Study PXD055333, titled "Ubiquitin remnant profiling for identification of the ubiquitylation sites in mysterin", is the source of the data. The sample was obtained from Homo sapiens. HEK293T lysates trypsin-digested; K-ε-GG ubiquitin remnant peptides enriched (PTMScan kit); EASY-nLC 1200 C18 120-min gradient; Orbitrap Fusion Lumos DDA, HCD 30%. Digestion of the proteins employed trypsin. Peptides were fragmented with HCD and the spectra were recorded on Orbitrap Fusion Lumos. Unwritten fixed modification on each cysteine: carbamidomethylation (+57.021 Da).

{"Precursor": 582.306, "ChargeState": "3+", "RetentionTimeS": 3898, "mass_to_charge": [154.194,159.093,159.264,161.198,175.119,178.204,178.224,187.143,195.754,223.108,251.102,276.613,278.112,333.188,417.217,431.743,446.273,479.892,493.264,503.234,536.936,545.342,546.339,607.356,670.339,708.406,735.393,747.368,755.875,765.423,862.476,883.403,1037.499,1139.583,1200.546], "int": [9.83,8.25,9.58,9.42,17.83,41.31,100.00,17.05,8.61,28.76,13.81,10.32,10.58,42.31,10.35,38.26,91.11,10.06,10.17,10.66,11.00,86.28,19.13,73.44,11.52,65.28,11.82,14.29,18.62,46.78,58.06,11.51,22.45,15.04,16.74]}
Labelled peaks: 175.119 (y1 +R), 333.188 (y3 +AS), 446.273 (y4 +L), 545.342 (y5 +V), 708.406 (y6 +Y), 765.423 (y7 +G), 862.476 (y8 +P), 431.743 (y8++), 1139.583 (y10 +YN), 251.102 (b2 +YS), 1037.499 (b8), 223.108 (a2), 278.112 (internal YN)
Putative peptide: YSIK[GG]YNPGYVLASR, 0.99
PTMs: a diglycine remnant of ubiquitin on K4 | Theoretical neutral mass: 1743.8944 Da | Intensity explained: 55% | From protein: 5'-3' exoribonuclease 1 (XRN1, Q8IZH2) | Protein positions: 907-920 | Protein's organism: Homo sapiens | Residues whose order the peaks leave open: Y1-S2, I3-K4, Y5-N6, A12-S13